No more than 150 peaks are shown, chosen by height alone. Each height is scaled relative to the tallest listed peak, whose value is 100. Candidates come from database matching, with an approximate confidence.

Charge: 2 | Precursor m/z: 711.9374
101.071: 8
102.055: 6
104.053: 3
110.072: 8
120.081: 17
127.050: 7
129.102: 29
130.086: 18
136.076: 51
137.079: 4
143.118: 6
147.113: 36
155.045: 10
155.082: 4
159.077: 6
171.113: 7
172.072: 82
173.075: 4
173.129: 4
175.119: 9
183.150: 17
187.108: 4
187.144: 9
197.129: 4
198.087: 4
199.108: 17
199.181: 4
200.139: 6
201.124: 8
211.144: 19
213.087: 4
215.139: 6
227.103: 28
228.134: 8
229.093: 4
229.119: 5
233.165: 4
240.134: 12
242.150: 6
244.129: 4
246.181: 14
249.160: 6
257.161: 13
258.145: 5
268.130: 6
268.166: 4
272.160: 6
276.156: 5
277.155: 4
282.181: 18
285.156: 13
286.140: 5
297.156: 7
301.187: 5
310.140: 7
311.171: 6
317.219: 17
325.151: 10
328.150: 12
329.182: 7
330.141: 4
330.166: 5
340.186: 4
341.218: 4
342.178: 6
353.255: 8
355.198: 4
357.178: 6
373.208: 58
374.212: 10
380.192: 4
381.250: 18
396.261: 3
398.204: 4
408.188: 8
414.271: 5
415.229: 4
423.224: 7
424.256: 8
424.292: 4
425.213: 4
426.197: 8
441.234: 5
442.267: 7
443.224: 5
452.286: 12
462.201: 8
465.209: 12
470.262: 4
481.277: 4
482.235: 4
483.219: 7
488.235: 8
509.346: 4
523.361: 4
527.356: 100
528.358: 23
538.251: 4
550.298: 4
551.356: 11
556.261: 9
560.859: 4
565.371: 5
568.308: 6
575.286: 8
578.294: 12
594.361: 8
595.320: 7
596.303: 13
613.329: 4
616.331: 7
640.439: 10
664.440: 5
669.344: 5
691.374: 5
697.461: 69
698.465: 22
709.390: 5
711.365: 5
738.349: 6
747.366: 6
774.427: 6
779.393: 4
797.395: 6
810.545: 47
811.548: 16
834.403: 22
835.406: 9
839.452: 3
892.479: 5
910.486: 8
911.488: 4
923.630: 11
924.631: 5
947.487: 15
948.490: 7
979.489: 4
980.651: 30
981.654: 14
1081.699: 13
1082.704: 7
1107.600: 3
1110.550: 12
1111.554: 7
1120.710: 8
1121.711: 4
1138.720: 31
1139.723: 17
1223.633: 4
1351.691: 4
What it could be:
  GNIGTGLLGLPLAVK	99%
Modifications: none; Precursor error: -0.2 ppm; Share of listed intensity explained: 52%; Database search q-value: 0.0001; Species: Mus musculus; Residues the ladder does not order: G1-N2, P11-L12
Fragment matches: 147.11 y1, 246.18 y2, 317.22 y3, 527.36 y5, 640.44 y6, 697.46 y7, 810.55 y8, 923.63 y9, 980.65 y10, 1081.70 y11, 1138.72 y12, 172.07 b2, 285.16 b3, 342.18 b4, 443.22 b5, 613.33 b7, 129.10 y1-H2O, 130.09 y1-NH3, 1120.71 y12-H2O, 560.86 y12-H2O 2+, 155.05 b2-NH3, 268.13 b3-NH3, 325.15 b4-NH3, 425.21 b5-H2O, 426.20 b5-NH3, 482.24 b6-H2O, 483.22 b6-NH3, 595.32 b7-H2O, 596.30 b7-NH3, 709.39 b8-NH3, 257.16 a3, 415.23 a5, 143.12 IG-CO internal, 159.08 GT internal, 171.11 IG internal, 200.14 NI-CO internal, 228.13 NI internal, 268.17 GLP internal, 272.16 IGT internal, 282.18 PLA internal, 329.18 IGTG internal, 341.22 GLLG internal, 381.25 LGLP internal, 173.08 b2 iso1, 528.36 y5 iso1, 698.47 y7 iso1, 811.55 y8 iso1, 924.63 y9 iso1, 981.65 y10 iso1, 1082.70 y11 iso1, 1121.71 y12-H2O iso1, 1139.72 y12 iso1
Probable co-eluting peptide: LPETIDLGALYLSMKDPEK, 3+, precursor 711.71. Ions: 211.14 b2, 276.16 y2, 340.19 b3, 373.21 y3, 441.23 b4, 488.24 y4, 616.33 y5, 669.34 b6, 747.37 y6, 834.40 y7, 839.45 b8, 910.49 b9, 947.49 y8, 1110.55 y9, 1223.63 y10, 1351.69 y12

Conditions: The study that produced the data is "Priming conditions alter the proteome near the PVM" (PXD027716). Source species: Mus musculus. Recorded for this sample: strain: T. gondii ME49 expressing GFP and luciferase; material: bone marrow-derived dendritic cells; treatment: Toxoplasma gondii infection; time: 2 h post-infection. The proteins were cleaved with trypsin. Acquisition details: instrument Q Exactive HF, fragmentation HCD.